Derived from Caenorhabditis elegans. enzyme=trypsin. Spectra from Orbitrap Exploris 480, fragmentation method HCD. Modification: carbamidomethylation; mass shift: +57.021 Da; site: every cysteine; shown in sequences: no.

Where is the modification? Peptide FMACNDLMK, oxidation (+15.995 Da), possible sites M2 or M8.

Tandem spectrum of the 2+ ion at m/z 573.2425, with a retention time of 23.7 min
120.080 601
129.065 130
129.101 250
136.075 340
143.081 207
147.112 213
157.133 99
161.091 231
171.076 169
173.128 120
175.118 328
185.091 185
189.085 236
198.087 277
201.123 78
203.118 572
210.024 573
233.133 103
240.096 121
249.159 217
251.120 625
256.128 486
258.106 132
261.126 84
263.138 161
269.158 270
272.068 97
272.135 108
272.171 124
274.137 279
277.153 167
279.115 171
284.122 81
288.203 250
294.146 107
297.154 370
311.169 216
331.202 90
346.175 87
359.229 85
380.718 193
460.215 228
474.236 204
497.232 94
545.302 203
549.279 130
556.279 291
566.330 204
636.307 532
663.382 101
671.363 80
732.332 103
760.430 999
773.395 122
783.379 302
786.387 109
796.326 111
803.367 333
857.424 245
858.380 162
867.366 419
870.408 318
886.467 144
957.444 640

Compatible with b2 at 279.115, y6 at 796.326 and y7 at 867.366: M8. Not compatible: M2. FMACNDLM(ox)K, modified at M8.

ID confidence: secure, 99%
Fragment ions: 147.11 y1 | 294.15 y2 | 796.33 y6 | 867.37 y7 | 279.12 b2 | 129.10 y1-H2O | 732.33 y6-CH4SO | 803.37 y7-CH4SO | 251.12 a2 | 120.08 imm. F